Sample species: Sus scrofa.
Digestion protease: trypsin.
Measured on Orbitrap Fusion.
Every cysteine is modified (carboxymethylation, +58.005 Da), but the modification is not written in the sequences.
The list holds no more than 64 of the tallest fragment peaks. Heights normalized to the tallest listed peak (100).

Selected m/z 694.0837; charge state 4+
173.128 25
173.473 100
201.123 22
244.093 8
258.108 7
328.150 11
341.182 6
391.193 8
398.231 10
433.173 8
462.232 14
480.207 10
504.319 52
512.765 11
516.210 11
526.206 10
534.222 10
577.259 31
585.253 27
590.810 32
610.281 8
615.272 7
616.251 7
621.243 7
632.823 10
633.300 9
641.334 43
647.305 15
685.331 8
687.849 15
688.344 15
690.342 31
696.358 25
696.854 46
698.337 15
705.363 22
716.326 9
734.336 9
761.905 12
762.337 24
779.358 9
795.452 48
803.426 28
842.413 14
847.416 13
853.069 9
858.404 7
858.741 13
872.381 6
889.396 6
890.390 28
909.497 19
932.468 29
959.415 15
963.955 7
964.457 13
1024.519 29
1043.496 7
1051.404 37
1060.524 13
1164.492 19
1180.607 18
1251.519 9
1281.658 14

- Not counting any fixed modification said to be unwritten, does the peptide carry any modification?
  Yes. Reportable: deamidation on N4.

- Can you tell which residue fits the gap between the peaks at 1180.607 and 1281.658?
  Taking the difference yields 101.051, in agreement with threonine (T), residue mass 101.048.

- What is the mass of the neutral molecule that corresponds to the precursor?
  2772.306 Da = 4 × (m/z − 1.00728).

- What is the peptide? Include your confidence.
  VTPN(deam)GYTLDQCIQTGVDNPGHPFIK 95%

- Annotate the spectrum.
  173.128 -> a2 | 201.123 -> b2 | 244.093 -> DQ internal | 398.231 -> y7++ | 433.173 -> PN(deam)GY internal | 504.319 -> y4 | 512.765 -> y9++ | 534.222 -> PN(deam)GYT internal | 590.810 -> y11++ | 615.272 -> b6-H2O | 632.823 -> y12-NH3++ | 641.334 -> y12++ | 647.305 -> PN(deam)GYTL internal | 696.358 -> y13-H2O++ | 696.854 -> y13-NH3++ | 705.363 -> y13++ | 716.326 -> b7-H2O | 734.336 -> b7 | 761.905 -> y14++ | 795.452 -> y7 | 842.413 -> y15++ | 847.416 -> b8 | 858.404 -> y23+++ | 858.741 -> y23+++ iso1 | 909.497 -> y8 | 963.955 -> y17++ | 964.457 -> y17++ iso1 | 1024.519 -> y9 | 1180.607 -> y11 | 1251.519 -> b11 | 1281.658 -> y12

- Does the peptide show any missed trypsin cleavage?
  No site was missed.

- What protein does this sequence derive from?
  Creatine kinase S-type, mitochondrial (CKMT2, A0A8D0TDG9), residues 156 to 180 (other genes whose proteins hold it: 1).